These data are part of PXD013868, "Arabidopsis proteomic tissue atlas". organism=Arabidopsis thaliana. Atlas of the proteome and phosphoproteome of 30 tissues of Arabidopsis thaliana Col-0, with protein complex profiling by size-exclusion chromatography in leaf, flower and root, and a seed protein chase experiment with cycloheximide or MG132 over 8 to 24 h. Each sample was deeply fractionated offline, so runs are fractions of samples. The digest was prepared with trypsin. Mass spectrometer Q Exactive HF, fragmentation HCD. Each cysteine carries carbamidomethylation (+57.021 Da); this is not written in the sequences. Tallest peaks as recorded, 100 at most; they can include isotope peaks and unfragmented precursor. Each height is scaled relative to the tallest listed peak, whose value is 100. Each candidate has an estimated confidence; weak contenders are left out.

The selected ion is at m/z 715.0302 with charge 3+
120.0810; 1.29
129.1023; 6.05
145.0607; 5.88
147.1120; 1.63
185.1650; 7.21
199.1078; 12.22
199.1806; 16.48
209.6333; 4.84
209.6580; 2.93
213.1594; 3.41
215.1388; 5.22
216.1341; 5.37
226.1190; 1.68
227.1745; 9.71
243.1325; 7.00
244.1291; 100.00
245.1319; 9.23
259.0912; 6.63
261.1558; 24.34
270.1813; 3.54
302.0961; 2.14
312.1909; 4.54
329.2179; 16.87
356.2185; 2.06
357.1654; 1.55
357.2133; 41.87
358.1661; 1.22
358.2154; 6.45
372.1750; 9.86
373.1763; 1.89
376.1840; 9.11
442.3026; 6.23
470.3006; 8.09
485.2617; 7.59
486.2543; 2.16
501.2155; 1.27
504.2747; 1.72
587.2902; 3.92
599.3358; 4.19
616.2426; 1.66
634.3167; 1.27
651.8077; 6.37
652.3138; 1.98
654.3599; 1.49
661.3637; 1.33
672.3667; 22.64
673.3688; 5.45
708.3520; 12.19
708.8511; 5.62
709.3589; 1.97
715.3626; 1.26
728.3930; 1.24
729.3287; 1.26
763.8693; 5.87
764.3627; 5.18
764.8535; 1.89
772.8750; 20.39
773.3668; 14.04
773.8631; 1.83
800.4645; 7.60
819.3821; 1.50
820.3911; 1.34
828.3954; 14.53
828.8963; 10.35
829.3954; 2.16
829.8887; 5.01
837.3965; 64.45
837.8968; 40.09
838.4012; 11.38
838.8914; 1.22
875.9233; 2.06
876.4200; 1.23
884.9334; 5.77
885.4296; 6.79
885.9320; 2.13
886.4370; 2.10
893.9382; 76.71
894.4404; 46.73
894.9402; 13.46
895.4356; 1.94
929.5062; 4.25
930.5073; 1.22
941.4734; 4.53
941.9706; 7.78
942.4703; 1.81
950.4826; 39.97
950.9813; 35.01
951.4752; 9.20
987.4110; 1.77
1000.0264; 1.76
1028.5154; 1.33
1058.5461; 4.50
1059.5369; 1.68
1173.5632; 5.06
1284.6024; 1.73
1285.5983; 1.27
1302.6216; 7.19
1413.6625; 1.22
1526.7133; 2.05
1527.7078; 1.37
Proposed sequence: SGVIIEEIEDEEKPAKDNK
Confidence in the match: 0.99
Theoretical neutral mass: 2142.0692 Da
Precursor mass error: -0.2 ppm
Matched intensity: 91%
Bonds covered: 17 of 18
Precursor neutral mass: 2142.069 Da
Order not fixed by the main ion series: P14-A15
Labelled peaks:
147.1120  y1 +K
261.1558  y2 +N
376.1840  y3 +D
504.2747  y4 +K
672.3667  y6 +PA
800.4645  y7 +K
929.5062  y8 +E
1058.5461  y9 +E
1173.5632  y10 +D
587.2902  y10 2+
1302.6216  y11 +E
651.8077  y11 2+
708.3520  y12 2+ +I
772.8750  y13 2+ +E
837.3965  y14 2+ +E
893.9382  y15 2+ +I
950.4826  y16 2+ +I
1000.0264  y17 2+ +V
1028.5154  y18 2+ +G
145.0607  b2 +SG
244.1291  b3 +V
357.2133  b4 +I
470.3006  b5 +I
599.3358  b6 +E
728.3930  b7 +E
941.9706  b17 2+
129.1023  y1-H2O
654.3599  y6-H2O
1284.6024  y11-H2O
1526.7133  y13-H2O
763.8693  y13-H2O 2+
828.3954  y14-H2O 2+
884.9334  y15-H2O 2+
941.4734  y16-H2O 2+
226.1190  b3-H2O
216.1341  a3
329.2179  a4
442.3026  a5
185.1650  internal-VI-CO
199.1806  internal-II-CO
213.1594  internal-VI
215.1388  internal-IE-CO
227.1745  internal-II
243.1325  internal-IE
259.0912  internal-EE
270.1813  internal-GVI
356.2185  internal-IIE
372.1750  internal-IEE
485.2617  internal-IIEE
501.2155  internal-EEIE
245.1319  b3 M+1
358.2154  b4 M+1
373.1763  internal-IEE M+1
652.3138  y11 2+ M+1
673.3688  y6 M+1
708.8511  y12 2+ M+1
709.3589  y12 2+ M+2
828.8963  y14-H2O 2+ M+1
829.3954  y14-H2O 2+ M+2
837.8968  y14 2+ M+1
838.4012  y14 2+ M+2
885.4296  y15-H2O 2+ M+1
885.9320  y15-H2O 2+ M+2
886.4370  y15-H2O 2+ M+3
894.4404  y15 2+ M+1
894.9402  y15 2+ M+2
895.4356  y15 2+ M+3
930.5073  y8 M+1
942.4703  b17 2+ M+1
950.9813  y16 2+ M+1
951.4752  y16 2+ M+2
1285.5983  y11-H2O M+1
1527.7078  y13-H2O M+1